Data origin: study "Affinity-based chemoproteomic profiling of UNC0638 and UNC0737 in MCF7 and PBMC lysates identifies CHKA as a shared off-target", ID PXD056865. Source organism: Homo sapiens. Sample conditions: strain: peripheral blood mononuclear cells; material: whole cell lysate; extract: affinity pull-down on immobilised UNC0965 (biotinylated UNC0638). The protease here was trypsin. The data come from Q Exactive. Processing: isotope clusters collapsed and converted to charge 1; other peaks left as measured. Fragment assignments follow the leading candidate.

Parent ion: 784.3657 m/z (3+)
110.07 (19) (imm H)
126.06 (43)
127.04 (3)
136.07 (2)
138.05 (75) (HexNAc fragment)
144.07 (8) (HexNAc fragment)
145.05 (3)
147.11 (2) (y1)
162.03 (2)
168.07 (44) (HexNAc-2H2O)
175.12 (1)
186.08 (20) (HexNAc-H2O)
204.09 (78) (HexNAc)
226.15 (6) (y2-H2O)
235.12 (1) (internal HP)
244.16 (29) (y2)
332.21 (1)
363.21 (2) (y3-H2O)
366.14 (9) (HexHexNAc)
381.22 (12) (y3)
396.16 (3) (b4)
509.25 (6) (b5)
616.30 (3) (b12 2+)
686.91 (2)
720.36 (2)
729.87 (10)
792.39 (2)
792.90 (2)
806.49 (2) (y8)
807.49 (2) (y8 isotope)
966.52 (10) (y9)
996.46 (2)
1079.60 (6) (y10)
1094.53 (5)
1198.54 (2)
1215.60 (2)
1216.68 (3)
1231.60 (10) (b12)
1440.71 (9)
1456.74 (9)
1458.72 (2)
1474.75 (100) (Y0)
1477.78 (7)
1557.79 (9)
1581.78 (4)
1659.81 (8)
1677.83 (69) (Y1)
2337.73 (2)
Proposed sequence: NGSHLC[+57.0215]GGVLVHPK, glycosylated (about 876 Da of glycan, composition uncertain) [90%]